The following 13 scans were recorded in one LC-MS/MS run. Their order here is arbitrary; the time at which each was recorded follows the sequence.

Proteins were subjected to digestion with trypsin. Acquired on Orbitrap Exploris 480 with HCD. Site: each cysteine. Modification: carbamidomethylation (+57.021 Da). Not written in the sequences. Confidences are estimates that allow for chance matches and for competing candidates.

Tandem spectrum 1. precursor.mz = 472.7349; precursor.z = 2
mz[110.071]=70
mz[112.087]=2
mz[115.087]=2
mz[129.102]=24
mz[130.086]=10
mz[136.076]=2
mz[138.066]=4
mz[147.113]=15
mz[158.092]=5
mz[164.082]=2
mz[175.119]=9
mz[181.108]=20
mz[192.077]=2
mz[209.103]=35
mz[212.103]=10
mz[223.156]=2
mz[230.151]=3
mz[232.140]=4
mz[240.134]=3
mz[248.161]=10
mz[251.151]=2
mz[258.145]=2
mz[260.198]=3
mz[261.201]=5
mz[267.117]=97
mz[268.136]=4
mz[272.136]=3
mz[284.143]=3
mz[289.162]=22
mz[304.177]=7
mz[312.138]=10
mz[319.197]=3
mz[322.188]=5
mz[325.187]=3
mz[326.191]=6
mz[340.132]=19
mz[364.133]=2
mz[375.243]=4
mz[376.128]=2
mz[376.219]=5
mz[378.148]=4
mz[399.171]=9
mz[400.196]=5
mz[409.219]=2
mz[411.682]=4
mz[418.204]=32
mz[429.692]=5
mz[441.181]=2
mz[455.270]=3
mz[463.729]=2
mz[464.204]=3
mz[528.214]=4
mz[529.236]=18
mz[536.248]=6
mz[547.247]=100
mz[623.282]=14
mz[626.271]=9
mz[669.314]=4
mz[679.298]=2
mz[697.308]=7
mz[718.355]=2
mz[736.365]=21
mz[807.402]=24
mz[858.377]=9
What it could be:
- HAISCGATK, very strong, 99%
Fragment matches: 110.071 H immonium, 209.103 b_2, 129.102 y_1-H2O, 807.402 y_8, 736.365 y_7, 181.108 a_2, 147.113 y_1, 623.282 y_6, 248.161 y_2, 130.086 y_1-NH3, 626.271 b_6, 304.177 b_3-H2O, 697.308 b_7, 536.248 y_5, 322.188 b_3, 376.219 y_4, 669.314 a_7, 230.151 y_2-H2O, 319.197 y_3, 376.128 SCGA internal, 409.219 b_4, 463.729 parent-H2O++, 679.298 b_7-H2O, 718.355 y_7-H2O
Recorded at 27.1 min

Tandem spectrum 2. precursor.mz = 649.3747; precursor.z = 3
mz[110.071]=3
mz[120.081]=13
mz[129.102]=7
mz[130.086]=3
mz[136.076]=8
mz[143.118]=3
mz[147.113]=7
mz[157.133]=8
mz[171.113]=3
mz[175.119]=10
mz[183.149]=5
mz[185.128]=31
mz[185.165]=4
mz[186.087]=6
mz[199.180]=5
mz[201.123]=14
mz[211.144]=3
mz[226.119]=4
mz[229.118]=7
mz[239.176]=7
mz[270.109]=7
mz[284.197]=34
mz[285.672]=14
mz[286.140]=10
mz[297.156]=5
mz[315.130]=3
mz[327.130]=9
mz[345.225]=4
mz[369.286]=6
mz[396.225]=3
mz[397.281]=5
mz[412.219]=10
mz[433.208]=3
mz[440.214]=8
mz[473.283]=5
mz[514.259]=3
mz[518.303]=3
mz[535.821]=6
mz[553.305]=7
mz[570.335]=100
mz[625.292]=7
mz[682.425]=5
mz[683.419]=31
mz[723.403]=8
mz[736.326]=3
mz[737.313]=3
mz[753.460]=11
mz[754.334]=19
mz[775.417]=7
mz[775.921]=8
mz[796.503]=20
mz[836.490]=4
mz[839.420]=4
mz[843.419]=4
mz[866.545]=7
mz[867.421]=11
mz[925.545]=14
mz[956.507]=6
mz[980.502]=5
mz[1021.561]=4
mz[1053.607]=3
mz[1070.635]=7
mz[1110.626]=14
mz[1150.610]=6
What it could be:
- IAVLPGDGIGQEIIPQAVR, very strong, 99%
Fragment matches: 570.335 y_5, 284.197 b_3, 185.128 b_2, 683.419 y_6, 796.503 y_7, 285.672 y_5++, 925.545 y_8, 1110.626 y_10, 175.119 y_1, 286.140 DGI internal, 327.130 PGDG internal, 440.214 PGDGI internal, 157.133 a_2, 723.403 b_8, 775.921 y_15++ M+1, 270.109 PGD internal, 553.305 y_5-NH3, 775.417 y_15++, 1150.610 b_12, 186.087 GQ internal, 369.286 a_4, 473.283 y_4, 397.281 b_4, 183.149 LP-CO internal, 297.156 PQA internal, 345.225 y_3, 226.119 PQ internal, 1021.561 b_11, 836.490 b_9, 315.130 GQE internal, 1053.607 y_9, 171.113 AV internal, 143.118 AV-CO internal, 211.144 LP internal, 518.303 y_9-H2O++, 396.225 PQAV internal
Recorded at 69.7 min

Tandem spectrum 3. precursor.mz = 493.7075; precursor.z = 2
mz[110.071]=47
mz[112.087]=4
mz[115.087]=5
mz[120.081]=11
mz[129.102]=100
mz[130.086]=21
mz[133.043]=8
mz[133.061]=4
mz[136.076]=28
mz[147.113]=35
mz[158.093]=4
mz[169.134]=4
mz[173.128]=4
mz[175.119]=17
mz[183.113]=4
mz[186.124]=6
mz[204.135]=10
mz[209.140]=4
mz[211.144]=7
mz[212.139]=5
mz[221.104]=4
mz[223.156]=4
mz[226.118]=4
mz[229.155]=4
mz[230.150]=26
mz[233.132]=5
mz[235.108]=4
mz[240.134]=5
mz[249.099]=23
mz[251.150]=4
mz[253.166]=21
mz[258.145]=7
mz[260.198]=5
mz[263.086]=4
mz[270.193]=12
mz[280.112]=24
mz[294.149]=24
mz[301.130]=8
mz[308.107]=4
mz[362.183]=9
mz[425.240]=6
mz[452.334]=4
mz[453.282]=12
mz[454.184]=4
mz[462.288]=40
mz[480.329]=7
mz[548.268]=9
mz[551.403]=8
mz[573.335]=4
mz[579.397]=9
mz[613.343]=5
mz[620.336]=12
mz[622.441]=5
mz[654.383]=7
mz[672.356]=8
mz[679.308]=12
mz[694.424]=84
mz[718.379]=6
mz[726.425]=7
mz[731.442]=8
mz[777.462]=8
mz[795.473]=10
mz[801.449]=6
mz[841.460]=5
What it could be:
- CFMGSAEGK, very strong, 98%
Fragment matches: 129.102 y_1-H2O, 147.113 y_1, 280.112 a_2, 130.086 y_1-NH3, 679.308 y_7, 120.081 F immonium, 204.135 y_2, 548.268 y_6, 133.043 a_1, 186.124 y_2-H2O, 308.107 b_2
Recorded at 41.0 min

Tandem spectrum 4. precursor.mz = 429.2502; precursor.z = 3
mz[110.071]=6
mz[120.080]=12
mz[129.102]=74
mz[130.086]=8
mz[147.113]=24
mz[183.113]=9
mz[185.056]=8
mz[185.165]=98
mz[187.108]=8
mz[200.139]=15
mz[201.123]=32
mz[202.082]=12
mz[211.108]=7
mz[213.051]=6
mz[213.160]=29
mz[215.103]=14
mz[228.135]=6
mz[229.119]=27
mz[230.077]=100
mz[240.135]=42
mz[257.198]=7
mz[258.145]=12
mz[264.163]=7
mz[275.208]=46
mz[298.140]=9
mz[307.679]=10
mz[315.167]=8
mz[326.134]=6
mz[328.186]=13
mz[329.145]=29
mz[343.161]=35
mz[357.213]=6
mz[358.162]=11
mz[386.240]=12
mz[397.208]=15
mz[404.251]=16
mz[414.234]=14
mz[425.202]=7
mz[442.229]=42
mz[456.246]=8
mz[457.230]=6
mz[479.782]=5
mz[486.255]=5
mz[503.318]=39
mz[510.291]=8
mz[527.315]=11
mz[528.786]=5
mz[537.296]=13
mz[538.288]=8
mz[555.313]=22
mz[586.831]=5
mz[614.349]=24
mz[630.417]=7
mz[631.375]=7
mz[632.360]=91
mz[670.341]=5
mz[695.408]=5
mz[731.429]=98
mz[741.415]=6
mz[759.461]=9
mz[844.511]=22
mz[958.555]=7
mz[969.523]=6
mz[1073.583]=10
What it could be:
- LVDNIVEVEKK, very strong, 99%
Fragment matches: 230.077 DN internal, 731.429 y_6, 185.165 a_2, 632.360 y_5, 129.102 y_1-H2O, 275.208 y_2, 442.229 b_4, 240.135 EK-H2O internal, 503.318 y_4, 343.161 DNI internal, 201.123 VE-CO internal, 329.145 VDN internal, 213.160 b_2, 229.119 VE internal, 147.113 y_1, 614.349 y_5-H2O, 844.511 y_7, 555.313 b_5, 404.251 y_3, 200.139 NI-CO internal, 215.103 VD internal, 414.234 a_4, 537.296 y_9++, 328.186 b_3, 258.145 EK internal, 386.240 y_3-H2O, 202.082 DN-CO internal, 358.162 EVE internal, 527.315 a_5, 307.679 y_5-H2O++, 1073.583 y_9, 538.288 b_5-NH3, 187.108 VD-CO internal, 456.246 NIVE internal, 130.086 y_1-NH3, 257.198 y_2-H2O, 958.555 y_8, 211.108 VE-H2O internal, 425.202 b_4-NH3, 228.135 NI internal, 457.230 VEVE internal, 357.213 y_6-H2O++, 528.786 y_9-NH3++, 479.782 y_8++, 486.255 EVEK internal, 586.831 y_10++
Recorded at 49.4 min

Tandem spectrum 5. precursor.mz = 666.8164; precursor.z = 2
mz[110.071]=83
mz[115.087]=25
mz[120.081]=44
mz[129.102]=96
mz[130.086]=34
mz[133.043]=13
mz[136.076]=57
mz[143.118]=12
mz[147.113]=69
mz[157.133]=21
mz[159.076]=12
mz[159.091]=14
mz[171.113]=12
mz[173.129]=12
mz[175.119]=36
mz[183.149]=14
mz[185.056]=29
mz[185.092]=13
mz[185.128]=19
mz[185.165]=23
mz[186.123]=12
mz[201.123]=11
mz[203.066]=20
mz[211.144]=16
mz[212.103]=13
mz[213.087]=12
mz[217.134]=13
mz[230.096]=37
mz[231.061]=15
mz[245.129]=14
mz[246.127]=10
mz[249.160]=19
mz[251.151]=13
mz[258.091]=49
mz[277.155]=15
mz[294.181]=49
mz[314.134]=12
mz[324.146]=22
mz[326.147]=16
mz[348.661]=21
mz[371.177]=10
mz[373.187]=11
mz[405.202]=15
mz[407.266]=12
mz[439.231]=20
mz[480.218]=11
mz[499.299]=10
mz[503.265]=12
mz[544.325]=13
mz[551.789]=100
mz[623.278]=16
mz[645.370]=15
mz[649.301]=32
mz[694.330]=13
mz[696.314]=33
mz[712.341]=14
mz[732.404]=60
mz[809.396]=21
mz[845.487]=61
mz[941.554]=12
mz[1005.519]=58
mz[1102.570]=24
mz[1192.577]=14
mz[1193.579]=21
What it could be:
- DDPCLSTHIFK, very strong, 99%
Fragment matches: 551.789 y_9++, 129.102 y_1-H2O, 110.071 H immonium, 147.113 y_1, 845.487 y_7, 732.404 y_6, 1005.519 y_8, 258.091 PC internal, 294.181 y_2, 120.081 F immonium, 230.096 PC-CO internal, 130.086 y_1-NH3, 696.314 PCLSTH internal, 1102.570 y_9, 439.231 LSTH internal, 203.066 a_2, 326.147 STH internal, 231.061 b_2, 277.155 y_2-NH3, 645.370 y_5, 185.092 DP-CO internal, 544.325 y_4, 251.151 HI internal, 133.043 C(cam) immonium, 173.129 LS-CO internal, 407.266 y_3, 503.265 y_8++, 213.087 DP internal, 201.123 LS internal, 371.177 PCL internal
Recorded at 53.9 min

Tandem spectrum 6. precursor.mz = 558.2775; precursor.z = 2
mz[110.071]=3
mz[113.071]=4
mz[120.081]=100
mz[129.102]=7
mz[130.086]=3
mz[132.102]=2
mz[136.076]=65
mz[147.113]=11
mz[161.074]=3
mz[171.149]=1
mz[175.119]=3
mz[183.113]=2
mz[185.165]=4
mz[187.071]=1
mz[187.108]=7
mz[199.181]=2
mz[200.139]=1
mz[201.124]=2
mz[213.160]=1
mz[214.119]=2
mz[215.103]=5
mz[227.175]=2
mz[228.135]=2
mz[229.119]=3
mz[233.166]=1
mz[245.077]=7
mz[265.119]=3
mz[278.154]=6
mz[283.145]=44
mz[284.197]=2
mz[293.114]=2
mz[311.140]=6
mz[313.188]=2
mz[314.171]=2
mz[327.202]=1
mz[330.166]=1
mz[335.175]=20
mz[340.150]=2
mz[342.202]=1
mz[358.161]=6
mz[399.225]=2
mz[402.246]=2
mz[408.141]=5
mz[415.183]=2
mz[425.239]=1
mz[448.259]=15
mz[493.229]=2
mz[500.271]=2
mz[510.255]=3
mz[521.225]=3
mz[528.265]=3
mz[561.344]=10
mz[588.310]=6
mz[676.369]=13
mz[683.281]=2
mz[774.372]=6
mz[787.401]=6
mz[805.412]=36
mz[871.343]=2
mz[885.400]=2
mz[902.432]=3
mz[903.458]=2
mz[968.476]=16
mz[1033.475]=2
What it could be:
- FYEDILGMK, very strong, 99%
Fragment matches: 120.081 F immonium, 136.076 Y immonium, 283.145 a_2, 805.412 y_7, 335.175 y_3, 968.476 y_8, 448.259 y_4, 676.369 y_6, 147.113 y_1, 561.344 y_5, 129.102 y_1-H2O, 245.077 ED internal, 787.401 y_7-H2O, 278.154 y_2, 358.161 EDI internal, 311.140 b_2, 408.141 YED internal, 130.086 y_1-NH3, 521.225 YEDI internal, 229.119 DI internal, 265.119 YE-CO internal, 399.225 DILG internal, 201.124 DI-CO internal, 227.175 IL internal, 284.197 ILG internal, 293.114 YE internal, 199.181 IL-CO internal, 340.150 EDI-H2O internal, 342.202 DIL internal
Recorded at 62.7 min

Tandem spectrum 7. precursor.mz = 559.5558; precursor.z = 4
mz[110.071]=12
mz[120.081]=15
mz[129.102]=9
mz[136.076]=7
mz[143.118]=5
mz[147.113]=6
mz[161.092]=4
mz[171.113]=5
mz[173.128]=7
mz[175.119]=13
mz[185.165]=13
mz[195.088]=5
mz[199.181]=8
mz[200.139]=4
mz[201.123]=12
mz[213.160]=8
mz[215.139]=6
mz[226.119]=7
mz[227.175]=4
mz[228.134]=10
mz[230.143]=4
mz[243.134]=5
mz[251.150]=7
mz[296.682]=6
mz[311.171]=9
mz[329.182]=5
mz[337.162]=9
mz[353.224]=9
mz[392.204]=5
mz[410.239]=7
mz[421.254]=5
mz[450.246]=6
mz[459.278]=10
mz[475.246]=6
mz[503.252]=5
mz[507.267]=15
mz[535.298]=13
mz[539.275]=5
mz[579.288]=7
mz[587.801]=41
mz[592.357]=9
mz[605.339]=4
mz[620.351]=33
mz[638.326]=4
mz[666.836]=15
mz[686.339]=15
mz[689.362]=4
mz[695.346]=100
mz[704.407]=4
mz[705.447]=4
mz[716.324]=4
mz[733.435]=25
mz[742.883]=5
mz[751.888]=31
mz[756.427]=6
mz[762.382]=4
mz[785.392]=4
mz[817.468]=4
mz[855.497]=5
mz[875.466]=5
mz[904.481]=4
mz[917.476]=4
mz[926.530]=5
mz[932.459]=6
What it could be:
- AQHLGILLGGTPQFVEDQRR, very strong, 99%
Fragment matches: 695.346 y_12++, 587.801 y_9++, 620.351 b_6, 751.888 y_13++, 733.435 b_7, 507.267 b_5, 120.081 F immonium, 666.836 y_11++, 686.339 y_12-H2O++, 175.119 y_1, 110.071 H immonium, 459.278 y_3, 228.134 LGG internal, 592.357 a_6, 337.162 b_3, 199.181 IL-CO internal, 226.119 PQ internal, 579.288 y_9-NH3++, 251.150 HL internal, 932.459 y_7-NH3, 475.246 y_7++, 450.246 b_4, 329.182 LGGT internal, 392.204 y_9+++, 171.113 LG internal, 539.275 y_8++, 742.883 y_13-H2O++, 143.118 LG-CO internal, 421.254 HLGI internal, 230.143 y_3++, 638.326 y_10++, 227.175 IL internal, 716.324 PQFVED internal, 785.392 y_6-NH3
Recorded at 59.8 min

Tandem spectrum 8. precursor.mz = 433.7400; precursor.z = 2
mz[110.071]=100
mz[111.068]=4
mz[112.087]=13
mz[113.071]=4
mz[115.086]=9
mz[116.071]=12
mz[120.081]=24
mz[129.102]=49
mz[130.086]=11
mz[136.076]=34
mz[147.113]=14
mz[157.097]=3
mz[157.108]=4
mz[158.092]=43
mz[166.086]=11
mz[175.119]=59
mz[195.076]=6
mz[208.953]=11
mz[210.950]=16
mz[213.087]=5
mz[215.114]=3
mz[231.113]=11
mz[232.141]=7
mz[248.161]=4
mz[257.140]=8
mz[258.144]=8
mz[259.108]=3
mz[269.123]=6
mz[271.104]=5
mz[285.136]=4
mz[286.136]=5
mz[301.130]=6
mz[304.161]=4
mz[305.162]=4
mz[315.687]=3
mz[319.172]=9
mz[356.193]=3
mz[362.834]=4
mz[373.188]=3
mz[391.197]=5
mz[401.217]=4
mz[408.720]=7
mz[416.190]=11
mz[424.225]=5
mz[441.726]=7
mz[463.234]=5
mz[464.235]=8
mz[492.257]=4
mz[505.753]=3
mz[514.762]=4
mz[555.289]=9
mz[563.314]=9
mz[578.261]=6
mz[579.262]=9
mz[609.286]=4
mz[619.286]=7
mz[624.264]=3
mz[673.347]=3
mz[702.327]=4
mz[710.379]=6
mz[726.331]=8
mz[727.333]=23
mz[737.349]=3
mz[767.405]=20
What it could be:
- VGFSNSKK, very strong, 99%
Fragment matches: 129.102 a_2, 120.081 F immonium, 767.405 y_7, 147.113 y_1, 130.086 y_1-NH3, 563.314 y_5, 710.379 y_6, 391.197 b_4, 157.097 b_2, 373.188 b_4-H2O
Recorded at 29.7 min

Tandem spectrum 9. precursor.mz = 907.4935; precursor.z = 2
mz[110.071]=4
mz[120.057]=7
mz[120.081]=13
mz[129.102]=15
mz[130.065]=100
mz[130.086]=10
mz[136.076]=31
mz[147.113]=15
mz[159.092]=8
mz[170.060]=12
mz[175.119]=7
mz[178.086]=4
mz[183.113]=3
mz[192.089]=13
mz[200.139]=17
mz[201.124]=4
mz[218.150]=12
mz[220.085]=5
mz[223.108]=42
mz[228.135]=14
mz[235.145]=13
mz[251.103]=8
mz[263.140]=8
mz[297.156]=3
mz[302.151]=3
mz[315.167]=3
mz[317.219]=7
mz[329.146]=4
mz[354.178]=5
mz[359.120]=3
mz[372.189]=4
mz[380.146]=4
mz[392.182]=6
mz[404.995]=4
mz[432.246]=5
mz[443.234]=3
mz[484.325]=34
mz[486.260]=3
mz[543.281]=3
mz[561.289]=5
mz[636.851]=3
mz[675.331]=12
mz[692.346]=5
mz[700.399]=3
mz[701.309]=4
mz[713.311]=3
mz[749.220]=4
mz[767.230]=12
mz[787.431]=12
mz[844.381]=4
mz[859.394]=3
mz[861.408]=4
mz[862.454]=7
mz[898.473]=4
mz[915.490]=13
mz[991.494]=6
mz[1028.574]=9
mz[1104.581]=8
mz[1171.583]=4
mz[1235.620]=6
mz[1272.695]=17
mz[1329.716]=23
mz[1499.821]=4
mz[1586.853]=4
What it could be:
- NLSGLGPFLQSTDPVLR, very strong, 99%
Fragment matches: 484.325 y_4, 1329.716 y_12, 200.139 a_2, 1272.695 y_11, 228.135 b_2, 915.490 y_8, 120.081 F immonium, 787.431 y_7, 1028.574 y_9, 175.119 y_1, 354.178 b_4-H2O, 1586.853 y_15, 372.189 b_4, 1499.821 y_14, 636.851 y_11++, 315.167 b_3, 302.151 GPF internal, 297.156 b_3-H2O, 700.399 y_6
Recorded at 71.3 min

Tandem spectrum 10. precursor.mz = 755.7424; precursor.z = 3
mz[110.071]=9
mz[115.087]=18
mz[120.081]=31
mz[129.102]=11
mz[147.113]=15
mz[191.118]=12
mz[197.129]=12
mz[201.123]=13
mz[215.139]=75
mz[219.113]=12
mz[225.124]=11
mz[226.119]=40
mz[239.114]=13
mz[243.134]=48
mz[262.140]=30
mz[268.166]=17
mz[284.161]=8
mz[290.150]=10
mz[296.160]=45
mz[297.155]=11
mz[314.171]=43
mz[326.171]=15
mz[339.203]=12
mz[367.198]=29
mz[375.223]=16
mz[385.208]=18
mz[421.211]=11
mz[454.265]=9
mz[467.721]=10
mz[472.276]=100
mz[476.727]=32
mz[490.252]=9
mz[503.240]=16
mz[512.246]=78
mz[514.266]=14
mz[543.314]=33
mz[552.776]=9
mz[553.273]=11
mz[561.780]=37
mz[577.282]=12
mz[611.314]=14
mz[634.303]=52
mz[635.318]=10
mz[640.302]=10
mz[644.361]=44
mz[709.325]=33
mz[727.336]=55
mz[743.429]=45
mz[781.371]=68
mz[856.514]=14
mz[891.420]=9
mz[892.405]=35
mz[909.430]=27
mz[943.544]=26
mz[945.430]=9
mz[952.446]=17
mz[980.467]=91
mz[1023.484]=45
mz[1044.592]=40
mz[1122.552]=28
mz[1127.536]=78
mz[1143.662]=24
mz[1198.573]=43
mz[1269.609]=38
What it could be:
- HTVGTGSSPQAVVTSLVTAPLDK, very strong, 99%
Fragment matches: 472.276 y_4, 512.246 b_11++, 727.336 b_8, 743.429 y_7, 1023.484 b_11, 644.361 y_6, 314.171 y_6-NH3++, 1044.592 y_10, 226.119 PQ internal, 561.780 b_12++, 543.314 y_5, 709.325 b_8-H2O, 476.727 b_10++, 262.140 y_2, 1122.552 b_12, 943.544 y_9, 1143.662 y_11, 952.446 b_10, 503.240 b_11-H2O++, 375.223 y_3, 147.113 y_1, 326.171 PLD internal, 856.514 y_8, 611.314 b_13++, 239.114 b_2, 201.123 TV internal, 129.102 y_1-H2O, 297.155 PQA internal, 553.273 b_6, 467.721 b_10-H2O++, 640.302 b_7, 110.071 H immonium, 552.776 b_12-H2O++, 454.265 y_4-H2O
Likely interfering peptide: ELAAFAQFGSDLDK, charge 2, m/z 756.37; its peaks: 243.134 b_2, 385.208 b_4, 490.252 y_4, 577.282 y_5, 634.303 y_6, 781.371 y_7, 909.430 y_8, 980.467 y_9, 1127.536 y_10, 1198.573 y_11, 1269.609 y_12
Recorded at 66.3 min

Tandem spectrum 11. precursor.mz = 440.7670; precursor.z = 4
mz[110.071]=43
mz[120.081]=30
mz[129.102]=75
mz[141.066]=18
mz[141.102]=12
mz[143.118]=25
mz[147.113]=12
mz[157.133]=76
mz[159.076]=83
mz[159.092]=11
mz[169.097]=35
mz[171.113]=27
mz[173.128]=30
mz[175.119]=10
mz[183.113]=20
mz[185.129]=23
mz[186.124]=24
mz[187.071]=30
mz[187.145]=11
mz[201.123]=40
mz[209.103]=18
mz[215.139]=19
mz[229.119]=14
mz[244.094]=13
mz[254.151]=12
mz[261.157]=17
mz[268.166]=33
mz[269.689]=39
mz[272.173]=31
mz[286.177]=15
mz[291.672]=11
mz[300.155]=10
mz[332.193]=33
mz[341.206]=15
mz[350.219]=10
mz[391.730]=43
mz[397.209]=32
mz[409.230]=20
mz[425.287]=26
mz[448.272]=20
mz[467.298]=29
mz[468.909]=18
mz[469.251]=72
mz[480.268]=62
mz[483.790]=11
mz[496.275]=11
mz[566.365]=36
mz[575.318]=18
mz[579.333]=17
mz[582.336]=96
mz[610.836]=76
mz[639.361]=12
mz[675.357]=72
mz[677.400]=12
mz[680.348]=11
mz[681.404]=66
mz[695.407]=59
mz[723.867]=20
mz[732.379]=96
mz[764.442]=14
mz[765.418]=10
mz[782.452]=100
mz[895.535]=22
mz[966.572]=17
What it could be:
- LGKPAVEVALTVLHAGGK, very strong, 99%
Fragment matches: 782.452 y_8, 582.336 y_6, 129.102 y_1-H2O, 469.251 y_5, 681.404 y_7, 695.407 b_7, 391.730 y_8++, 110.071 H immonium, 566.365 b_6, 332.193 y_4, 268.166 PAV internal, 397.209 PAVE internal, 467.298 b_5, 171.113 b_2, 143.118 a_2, 186.124 y_2-H2O, 895.535 y_9, 448.272 y_9++, 966.572 y_10, 261.157 y_3, 341.206 y_7++, 286.177 ALT internal, 764.442 y_8-H2O, 147.113 y_1, 677.400 b_7-H2O, 141.102 b_3-H2O++, 483.790 y_10++, 496.275 PAVEV internal, 291.672 y_6++, 350.219 VLH internal, 765.418 y_8-NH3
Likely interfering peptide: DAINEALRDWVAHPR, charge 4, m/z 441.48; its peaks: 175.119 y_1, 187.071 b_2, 272.173 y_2, 300.155 b_3, 409.230 y_3, 480.268 y_4, 579.333 y_5
Recorded at 62.8 min

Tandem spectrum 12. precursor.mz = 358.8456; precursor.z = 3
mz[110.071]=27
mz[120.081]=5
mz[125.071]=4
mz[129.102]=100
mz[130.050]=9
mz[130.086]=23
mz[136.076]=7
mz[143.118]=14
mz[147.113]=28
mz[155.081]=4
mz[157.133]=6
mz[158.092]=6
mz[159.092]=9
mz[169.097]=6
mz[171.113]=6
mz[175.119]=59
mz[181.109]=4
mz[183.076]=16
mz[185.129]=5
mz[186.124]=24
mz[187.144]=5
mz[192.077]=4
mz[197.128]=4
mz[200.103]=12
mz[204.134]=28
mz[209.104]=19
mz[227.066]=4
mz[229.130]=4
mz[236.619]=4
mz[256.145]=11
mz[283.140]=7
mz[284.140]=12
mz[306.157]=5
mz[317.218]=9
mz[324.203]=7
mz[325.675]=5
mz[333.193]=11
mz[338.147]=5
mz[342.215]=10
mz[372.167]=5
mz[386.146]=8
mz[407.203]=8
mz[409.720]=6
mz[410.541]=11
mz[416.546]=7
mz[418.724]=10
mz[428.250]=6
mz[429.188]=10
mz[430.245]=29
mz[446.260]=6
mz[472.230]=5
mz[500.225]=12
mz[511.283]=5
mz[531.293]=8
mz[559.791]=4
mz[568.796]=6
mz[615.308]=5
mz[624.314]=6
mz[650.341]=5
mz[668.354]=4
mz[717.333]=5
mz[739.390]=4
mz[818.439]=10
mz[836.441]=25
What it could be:
- AHYGAEEIGK, very strong, 99%
Fragment matches: 129.102 y_1-H2O, 204.134 y_2, 147.113 y_1, 110.071 H immonium, 186.124 y_2-H2O, 130.086 y_1-NH3, 209.104 b_2, 500.225 b_5, 429.188 b_4, 317.218 y_3, 136.076 Y immonium, 428.250 y_4-H2O, 446.260 y_4, 372.167 b_3, 472.230 a_5, 181.109 a_2
Likely interfering peptide: VAQDGKPAHTPWK, charge 4, m/z 359.44; its peaks: 171.113 b_2, 333.193 y_2, 430.245 y_3, 531.293 y_4, 668.354 y_5, 739.390 y_6, 836.441 y_7
Recorded at 36.8 min

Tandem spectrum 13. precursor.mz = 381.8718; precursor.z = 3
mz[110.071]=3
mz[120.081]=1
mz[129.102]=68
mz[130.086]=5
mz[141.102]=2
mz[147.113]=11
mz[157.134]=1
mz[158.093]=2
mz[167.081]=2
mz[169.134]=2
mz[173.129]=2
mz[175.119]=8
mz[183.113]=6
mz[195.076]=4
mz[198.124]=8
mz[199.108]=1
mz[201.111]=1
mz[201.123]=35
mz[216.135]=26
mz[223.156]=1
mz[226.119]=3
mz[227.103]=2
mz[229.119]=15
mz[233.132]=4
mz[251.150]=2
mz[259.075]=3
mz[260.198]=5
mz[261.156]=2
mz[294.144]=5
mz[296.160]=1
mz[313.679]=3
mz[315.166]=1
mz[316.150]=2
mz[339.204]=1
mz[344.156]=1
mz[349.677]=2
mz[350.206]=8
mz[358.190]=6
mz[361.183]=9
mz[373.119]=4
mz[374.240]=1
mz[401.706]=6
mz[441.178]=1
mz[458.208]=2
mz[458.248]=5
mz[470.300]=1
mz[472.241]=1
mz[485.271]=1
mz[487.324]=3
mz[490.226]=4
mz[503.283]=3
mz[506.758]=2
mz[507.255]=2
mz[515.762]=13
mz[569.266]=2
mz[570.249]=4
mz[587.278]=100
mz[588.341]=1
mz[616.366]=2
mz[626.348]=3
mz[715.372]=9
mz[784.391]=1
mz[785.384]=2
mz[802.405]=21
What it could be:
- IDLSKPEGER, very strong, 99%
Fragment matches: 587.278 y_5, 201.123 a_2, 216.135 SK internal, 802.405 y_7, 229.119 b_2, 515.762 y_9++, 361.183 y_3, 715.372 y_6, 198.124 SK-H2O internal, 175.119 y_1, 401.706 y_7++, 358.190 y_6++, 294.144 y_5++, 458.248 y_8++, 570.249 y_5-NH3, 490.226 y_4, 569.266 y_5-H2O, 507.255 y_9-H2O++ M+1, 349.677 y_6-NH3++, 316.150 DLS internal, 785.384 y_7-NH3, 506.758 y_9-H2O++, 227.103 PE internal, 158.093 y_1-NH3, 344.156 y_3-NH3, 784.391 y_7-H2O, 199.108 PE-CO internal
Recorded at 41.0 min